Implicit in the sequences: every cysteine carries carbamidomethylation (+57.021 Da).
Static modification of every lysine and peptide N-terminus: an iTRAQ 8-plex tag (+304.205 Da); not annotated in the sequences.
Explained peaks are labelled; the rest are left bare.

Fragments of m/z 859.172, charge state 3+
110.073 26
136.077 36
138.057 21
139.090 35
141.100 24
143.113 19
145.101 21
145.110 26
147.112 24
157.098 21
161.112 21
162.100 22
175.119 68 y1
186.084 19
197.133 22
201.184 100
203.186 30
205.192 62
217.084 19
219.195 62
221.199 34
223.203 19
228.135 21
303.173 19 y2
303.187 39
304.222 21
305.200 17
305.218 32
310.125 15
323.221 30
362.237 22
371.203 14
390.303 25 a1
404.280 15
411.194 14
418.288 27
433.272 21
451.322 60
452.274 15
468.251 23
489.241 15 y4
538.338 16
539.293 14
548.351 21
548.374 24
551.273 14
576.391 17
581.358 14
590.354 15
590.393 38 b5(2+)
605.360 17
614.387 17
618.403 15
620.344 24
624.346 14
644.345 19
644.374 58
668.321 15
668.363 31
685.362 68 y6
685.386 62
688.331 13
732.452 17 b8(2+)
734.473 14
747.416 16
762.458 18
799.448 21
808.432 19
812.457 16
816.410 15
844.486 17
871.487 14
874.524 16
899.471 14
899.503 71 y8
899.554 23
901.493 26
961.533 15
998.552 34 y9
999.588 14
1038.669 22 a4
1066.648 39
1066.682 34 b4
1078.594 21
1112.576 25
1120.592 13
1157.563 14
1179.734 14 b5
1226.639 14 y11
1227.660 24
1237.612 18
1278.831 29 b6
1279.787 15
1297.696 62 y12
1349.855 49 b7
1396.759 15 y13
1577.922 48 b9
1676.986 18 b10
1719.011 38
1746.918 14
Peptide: LKSELVANNVTLPVGEQR (99%)
PTMs: only the fixed ones | Explained intensity: 25% | Bond coverage: 11 of 17 | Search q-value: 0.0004 | Neutral mass: 2574.494 Da | Order taken from the database: L1-E4, T11-L12, P13-V14, G15-E16

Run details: The sample is from Felis catus. Sample details: time: 7 days post-infection. The proteins underwent trypsin digestion. Note that the instrument was TripleTOF 5600.